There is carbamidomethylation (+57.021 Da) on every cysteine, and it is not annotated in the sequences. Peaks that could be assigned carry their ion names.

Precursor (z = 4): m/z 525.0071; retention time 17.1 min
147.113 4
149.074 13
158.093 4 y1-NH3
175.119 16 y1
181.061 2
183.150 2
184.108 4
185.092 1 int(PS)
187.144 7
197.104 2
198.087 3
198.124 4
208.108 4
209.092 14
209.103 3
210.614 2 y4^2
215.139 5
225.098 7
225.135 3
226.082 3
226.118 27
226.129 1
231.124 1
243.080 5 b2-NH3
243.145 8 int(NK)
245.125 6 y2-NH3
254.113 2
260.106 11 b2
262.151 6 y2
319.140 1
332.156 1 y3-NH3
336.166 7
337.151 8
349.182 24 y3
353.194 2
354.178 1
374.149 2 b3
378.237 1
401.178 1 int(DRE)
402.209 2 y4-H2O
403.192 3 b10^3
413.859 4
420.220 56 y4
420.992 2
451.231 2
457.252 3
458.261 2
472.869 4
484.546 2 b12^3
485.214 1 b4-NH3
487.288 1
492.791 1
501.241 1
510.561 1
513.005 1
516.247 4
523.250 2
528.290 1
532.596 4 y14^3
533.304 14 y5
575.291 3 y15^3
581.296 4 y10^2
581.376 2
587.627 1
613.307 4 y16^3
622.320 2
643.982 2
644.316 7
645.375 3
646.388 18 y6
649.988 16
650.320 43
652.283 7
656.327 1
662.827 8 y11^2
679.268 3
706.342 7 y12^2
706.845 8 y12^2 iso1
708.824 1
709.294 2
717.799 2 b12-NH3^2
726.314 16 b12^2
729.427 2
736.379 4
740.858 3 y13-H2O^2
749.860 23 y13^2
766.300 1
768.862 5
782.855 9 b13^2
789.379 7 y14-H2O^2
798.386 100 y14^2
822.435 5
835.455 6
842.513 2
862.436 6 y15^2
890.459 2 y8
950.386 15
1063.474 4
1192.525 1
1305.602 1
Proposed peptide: MQNKPSSYDREDLLASSR, confident
Molecular formula: C86H141N27O32S | Theoretical neutral mass: 2095.9957 Da | Error: +1.7 ppm | Matched intensity: 57% | Bond coverage: 14 of 17 | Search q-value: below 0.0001 | Protein: 3-hydroxydecanoyl-[acyl-carrier-protein] dehydratase (fabA, B6ELS3) | Taxon: Aliivibrio salmonicida | Order taken from the database: M1-Q2, D9-R10, E11-D12

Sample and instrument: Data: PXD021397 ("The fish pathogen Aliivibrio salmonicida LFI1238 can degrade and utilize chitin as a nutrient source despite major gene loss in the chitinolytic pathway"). Sample: Aliivibrio salmonicida LFI1238. The sample: strain: LFI1238; medium: minimal medium with 1% beta-chitin as sole carbon source; time: mid-exponential phase. The proteins underwent trypsin digestion. The instrument in this experiment was Q Exactive; ions were fragmented by HCD.